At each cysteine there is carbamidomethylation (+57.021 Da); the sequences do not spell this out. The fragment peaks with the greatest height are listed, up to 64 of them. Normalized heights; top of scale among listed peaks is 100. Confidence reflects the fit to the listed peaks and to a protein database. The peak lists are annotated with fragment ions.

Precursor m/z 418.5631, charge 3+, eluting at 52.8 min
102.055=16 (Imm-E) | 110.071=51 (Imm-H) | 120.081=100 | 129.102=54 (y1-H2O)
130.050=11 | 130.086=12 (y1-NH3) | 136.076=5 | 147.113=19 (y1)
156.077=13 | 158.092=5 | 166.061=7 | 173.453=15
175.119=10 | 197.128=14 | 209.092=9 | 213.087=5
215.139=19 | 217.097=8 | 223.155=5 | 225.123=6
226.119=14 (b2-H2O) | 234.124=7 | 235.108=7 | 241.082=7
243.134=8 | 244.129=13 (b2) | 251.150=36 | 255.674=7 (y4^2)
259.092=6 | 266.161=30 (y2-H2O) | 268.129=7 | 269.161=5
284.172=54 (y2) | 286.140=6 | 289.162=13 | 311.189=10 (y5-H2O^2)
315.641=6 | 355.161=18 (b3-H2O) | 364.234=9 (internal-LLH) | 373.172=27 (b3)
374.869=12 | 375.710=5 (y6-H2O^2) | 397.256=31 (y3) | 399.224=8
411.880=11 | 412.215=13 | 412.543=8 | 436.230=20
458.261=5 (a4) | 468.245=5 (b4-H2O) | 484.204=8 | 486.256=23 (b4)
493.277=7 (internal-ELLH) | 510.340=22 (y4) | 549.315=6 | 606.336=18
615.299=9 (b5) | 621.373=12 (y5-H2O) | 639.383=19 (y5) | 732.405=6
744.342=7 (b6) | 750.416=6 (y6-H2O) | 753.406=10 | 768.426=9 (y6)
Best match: DKELEELLHK
Estimated confidence: high
Modifications: none
Elemental formula: C55H92N14O19
Calculated mass: 1252.6663 Da
Precursor error: +0.9 ppm
Share of listed intensity explained: 52%
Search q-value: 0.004
Peptide ends: one end was not made by the enzyme

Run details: Organisms in this study: Sulfurospirillum multivorans and Sulfurospirillum cavolei NBRC 109482. Sample details: material: cells; extract: crude extract, short SDS gel cleanup. The digest was prepared with trypsin. The mass spectrometer used was Orbitrap Fusion, with HCD as the fragmentation method.